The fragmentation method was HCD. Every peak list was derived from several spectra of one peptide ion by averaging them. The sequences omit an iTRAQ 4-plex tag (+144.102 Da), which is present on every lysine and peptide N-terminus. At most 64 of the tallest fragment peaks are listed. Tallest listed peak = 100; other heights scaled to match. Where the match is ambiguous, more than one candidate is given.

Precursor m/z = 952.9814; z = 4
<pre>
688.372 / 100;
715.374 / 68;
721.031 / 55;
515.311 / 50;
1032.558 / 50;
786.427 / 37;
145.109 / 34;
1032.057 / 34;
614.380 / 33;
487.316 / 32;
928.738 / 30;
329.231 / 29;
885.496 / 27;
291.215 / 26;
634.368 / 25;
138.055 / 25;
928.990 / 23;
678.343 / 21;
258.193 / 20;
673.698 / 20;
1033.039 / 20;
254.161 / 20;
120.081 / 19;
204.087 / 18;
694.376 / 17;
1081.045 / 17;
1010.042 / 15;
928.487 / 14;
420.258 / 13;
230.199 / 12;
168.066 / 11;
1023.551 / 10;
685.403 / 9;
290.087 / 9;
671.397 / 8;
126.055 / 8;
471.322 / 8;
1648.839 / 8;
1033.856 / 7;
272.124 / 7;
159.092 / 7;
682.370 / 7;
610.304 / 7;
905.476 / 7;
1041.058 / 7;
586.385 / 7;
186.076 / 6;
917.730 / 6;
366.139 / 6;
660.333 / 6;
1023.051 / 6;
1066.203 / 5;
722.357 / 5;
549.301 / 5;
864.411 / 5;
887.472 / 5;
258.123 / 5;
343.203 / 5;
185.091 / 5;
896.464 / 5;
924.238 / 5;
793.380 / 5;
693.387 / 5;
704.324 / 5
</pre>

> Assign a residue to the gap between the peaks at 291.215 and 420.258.
The distance between the peaks is 129.043, which fits the residue mass of glutamate (E), 129.043.

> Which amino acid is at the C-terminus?
K = lysine.

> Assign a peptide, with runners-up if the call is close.
LAWVGDVFTTTPTDPRPLTS(+79.97)PLRQAADEEEK
P(correct): 95%

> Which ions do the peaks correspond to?
715.374 [y11^2] | 721.031 [y17^3] | 515.311 [b3] | 1032.558 [b8] | 786.427 [b6] | 145.109 [tag ion] | 1032.057 [y17-H3PO4^2] | 614.380 [b4] | 487.316 [a3] | 928.738 [precursor-H3PO4^4 13C] | 329.231 [b2] | 885.496 [b7] | 291.215 [y1] | 928.990 [precursor-H3PO4^4 13C2] | 678.343 [y4] | 258.193 [b1] | 254.161 [int PR] | 120.081 [immonium F] | 1081.045 [y17^2] | 928.487 [precursor-H3PO4^4] | 420.258 [y2] | 230.199 [a1] | 671.397 [b5] | 1648.839 [b14] | 272.124 [int VGD] | 159.092 [immonium W] | 610.304 [y9^2] | 905.476 [y15-H3PO4^2] | 586.385 [a4] | 660.333 [y4-H2O] | 549.301 [y3] | 864.411 [y6] | 258.123 [int AW]

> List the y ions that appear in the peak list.
y1, y2, y3, y4, y6, y9, y11 and y17.

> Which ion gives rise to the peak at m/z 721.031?
The peak at m/z 721.031 is y17^3: the last 17 residues (PRPLTSPLRQAADEEEK), charge 3+.